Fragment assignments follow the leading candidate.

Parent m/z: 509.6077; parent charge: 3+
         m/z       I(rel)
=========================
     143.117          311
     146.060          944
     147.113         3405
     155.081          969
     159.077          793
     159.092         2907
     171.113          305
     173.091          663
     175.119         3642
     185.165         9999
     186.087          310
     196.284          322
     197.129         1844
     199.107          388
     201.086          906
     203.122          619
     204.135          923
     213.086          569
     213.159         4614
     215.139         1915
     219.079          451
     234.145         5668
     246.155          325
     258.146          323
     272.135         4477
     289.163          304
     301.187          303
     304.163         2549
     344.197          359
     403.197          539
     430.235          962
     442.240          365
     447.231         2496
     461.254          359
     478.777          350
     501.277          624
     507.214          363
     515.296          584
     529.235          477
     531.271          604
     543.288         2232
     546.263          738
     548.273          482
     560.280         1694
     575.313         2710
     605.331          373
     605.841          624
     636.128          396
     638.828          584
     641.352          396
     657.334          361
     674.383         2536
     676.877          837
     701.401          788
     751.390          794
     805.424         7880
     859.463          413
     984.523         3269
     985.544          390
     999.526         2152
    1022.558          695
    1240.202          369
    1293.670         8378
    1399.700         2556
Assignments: none
Interpretation: unassigned
Observed mass: 1525.801 Da

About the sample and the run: Sample species: Caenorhabditis elegans. The sample: material: whole worm lysate, RNA bait pulldown; time: gravid adult; medium: NGM plates with E. coli HB101. The peptides come from proteins digested with trypsin. Mass spectrometer used: Q Exactive. The software merged each recognised isotope cluster into one peak at charge 1.